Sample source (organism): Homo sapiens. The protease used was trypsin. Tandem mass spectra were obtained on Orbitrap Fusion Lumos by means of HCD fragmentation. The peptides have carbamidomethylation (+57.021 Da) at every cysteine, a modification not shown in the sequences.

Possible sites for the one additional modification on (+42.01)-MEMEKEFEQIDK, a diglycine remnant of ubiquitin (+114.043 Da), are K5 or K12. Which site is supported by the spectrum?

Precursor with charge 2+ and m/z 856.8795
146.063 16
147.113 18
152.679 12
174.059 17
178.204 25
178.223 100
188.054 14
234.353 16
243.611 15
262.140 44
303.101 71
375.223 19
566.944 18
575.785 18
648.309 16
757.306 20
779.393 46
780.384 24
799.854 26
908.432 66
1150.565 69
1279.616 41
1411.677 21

The modified residue is K5: (+42.01)-MEMEK(+114.04)EFEQIDK. Placement on K5 fits y2 at 262.140, y6 at 779.393 and y7 at 908.432; placement on K12 does not.

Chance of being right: 99%
Peak identities: 147.113 -> y1, 262.140 -> y2, 375.223 -> y3, 779.393 -> y6, 908.432 -> y7, 1150.565 -> y8, 575.785 -> y8²⁺, 1279.616 -> y9, 174.059 -> b1, 303.101 -> b2, 146.063 -> a1